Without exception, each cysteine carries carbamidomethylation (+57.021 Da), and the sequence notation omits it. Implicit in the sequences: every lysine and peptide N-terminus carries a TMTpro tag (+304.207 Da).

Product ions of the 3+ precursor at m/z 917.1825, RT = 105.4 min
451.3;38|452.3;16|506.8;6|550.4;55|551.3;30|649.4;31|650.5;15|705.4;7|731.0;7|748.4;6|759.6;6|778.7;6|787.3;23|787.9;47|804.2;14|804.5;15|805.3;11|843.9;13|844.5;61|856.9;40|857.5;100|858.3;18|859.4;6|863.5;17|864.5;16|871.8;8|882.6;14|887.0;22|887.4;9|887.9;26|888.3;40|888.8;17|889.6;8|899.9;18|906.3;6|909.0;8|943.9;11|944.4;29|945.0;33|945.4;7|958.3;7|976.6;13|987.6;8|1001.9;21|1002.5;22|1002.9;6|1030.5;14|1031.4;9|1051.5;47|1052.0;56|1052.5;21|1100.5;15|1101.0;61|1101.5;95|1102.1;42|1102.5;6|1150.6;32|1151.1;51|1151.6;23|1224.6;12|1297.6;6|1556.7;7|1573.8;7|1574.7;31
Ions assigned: y1 = 451.3, y2 = 550.4, y3 = 649.4, y3+i = 650.5, y4 = 748.4, b4 = 759.6, y5 = 863.5, b13²⁺ = 887.9, b14²⁺ = 944.4, y6 = 976.6, b6 = 987.6, b15²⁺ = 1001.9, b16²⁺ = 1051.5, b17²⁺ = 1101.0, b18²⁺ = 1150.6
Top candidate: IEVLVEDDDAEQLIDVVVK - fairly confident
PTMs: only the fixed ones
Elemental formula: C110[13C]14H207N23[15N]4O41
Theoretical neutral mass: 2748.5294 Da
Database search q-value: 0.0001
Order not fixed by the main ion series: I1-L4, V5-E6, D7-L13

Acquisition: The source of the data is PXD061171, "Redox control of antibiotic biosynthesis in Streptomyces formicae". The sample was taken from Streptomyces formicae. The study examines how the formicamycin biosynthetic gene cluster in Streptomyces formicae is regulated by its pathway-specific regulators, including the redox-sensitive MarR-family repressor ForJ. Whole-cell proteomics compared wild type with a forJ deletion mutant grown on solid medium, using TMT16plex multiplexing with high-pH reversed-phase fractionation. Recorded for this sample: material: whole-cell biomass; medium: SFM agar; time: 5 days growth. Proteins were cut into peptides with trypsin. Spectra were recorded on Orbitrap Eclipse using CID fragmentation. The fragment scans are low resolution (about ±0.5 m/z).